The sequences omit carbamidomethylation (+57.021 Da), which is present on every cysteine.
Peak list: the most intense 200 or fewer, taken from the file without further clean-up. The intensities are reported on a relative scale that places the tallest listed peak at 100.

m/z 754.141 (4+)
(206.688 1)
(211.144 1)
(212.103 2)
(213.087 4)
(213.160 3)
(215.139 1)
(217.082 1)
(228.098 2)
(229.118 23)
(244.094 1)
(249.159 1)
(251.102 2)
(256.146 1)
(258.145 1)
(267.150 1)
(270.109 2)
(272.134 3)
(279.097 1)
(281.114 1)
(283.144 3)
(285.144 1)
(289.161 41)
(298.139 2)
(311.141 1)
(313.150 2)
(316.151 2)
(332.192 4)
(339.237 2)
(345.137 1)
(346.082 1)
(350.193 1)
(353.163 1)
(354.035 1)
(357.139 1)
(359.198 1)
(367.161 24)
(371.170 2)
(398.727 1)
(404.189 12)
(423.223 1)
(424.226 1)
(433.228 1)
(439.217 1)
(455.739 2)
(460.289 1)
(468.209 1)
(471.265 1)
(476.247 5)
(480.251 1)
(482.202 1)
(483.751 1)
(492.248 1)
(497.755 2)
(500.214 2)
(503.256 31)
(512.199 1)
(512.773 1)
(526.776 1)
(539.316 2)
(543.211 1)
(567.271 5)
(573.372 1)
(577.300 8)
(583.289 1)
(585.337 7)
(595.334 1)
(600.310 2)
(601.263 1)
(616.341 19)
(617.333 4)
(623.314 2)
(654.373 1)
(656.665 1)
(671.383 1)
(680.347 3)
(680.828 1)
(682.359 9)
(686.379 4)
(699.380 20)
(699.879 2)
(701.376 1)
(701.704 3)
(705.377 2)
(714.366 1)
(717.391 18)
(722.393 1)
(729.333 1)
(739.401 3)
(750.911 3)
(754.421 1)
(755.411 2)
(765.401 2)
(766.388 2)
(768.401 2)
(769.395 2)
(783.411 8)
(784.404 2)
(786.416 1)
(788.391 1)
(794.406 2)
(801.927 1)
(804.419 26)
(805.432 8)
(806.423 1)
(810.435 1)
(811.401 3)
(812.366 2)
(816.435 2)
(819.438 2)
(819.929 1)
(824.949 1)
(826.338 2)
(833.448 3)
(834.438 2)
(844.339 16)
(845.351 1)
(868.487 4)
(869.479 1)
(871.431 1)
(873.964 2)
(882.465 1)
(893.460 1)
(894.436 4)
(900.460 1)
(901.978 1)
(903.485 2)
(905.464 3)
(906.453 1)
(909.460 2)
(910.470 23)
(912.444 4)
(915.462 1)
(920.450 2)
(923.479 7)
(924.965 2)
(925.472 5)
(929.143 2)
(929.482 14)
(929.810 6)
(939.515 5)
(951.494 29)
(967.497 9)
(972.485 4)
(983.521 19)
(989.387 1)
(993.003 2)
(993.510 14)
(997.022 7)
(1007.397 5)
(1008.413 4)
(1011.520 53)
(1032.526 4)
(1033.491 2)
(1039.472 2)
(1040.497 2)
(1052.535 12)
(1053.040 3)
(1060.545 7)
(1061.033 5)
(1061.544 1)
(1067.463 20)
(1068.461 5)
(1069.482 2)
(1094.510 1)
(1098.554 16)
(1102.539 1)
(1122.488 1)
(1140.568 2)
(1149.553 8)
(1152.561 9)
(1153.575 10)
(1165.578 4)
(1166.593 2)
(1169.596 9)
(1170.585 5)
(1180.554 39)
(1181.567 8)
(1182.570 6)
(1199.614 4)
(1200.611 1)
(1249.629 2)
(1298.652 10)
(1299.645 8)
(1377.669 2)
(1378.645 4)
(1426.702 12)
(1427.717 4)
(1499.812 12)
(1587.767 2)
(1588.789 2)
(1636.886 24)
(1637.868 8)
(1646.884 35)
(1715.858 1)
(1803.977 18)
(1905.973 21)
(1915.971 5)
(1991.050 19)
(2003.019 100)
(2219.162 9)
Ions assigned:
289.161: y2
404.189: y3
503.256: y4
616.341: y5
717.391: y6
359.198: y6++
804.419: y7
951.494: y8
476.247: y8++
1098.554: y9
1169.596: y10
1298.652: y11
1636.886: y14
924.965: y16++
1905.973: y17
2003.019: y18
1052.535: y19++
929.143: y25+++
229.118: b2
316.151: b3
585.337: b5
699.380: b6
350.193: b6++
910.470: b8
455.739: b8++
1011.520: b9
1165.578: b11
1377.669: b13
794.406: b15++
1915.971: b18
766.388: b21+++
1199.614: b22++
272.134: y2-NH3
786.416: y7-H2O
1152.561: y10-NH3
810.435: y14-NH3++
993.003: y18-H2O++
1149.553: y21-NH3++
298.139: b3-H2O
682.359: b6-NH3
893.460: b8-NH3
993.510: b9-H2O
497.755: b9-NH3++
623.314: b12-NH3++
680.828: b13-NH3++
1140.568: b21-NH3++
671.383: a6
983.521: a9
211.144: internal PI
212.103: internal NP
213.087: internal PD
213.160: internal LV
215.139: internal TL
217.082: internal ES
258.145: internal KE
270.109: internal GPD
313.150: internal PNT
339.237: internal PIK
367.161: internal PGPD
423.223: internal PDPI
471.265: internal SLRN
539.316: internal PIKEA
577.300: internal PGPDPI
1053.040: y19++ isotope
1299.645: y11 isotope
Proposed sequence: VESLRNPNTPGPDPIKEAFFSTLVDNR (99%)
Mods: none
Molecular formula: C133H209N37O43
Calculated mass: 3012.5305 Da
Share of listed intensity explained: 57%
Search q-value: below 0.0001
Source protein: ubiquitinyl hydrolase 1 (SMACR_08750, A0A8S9A009)
Position in protein: 826-852
Species: Sordaria macrospora
Order not fixed by the main ion series: V1-E2, L4-R5, P7-N8, P12-D13, P14-I15, N26-R27

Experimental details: The sample is from Sordaria macrospora. The peptides come from proteins digested with trypsin.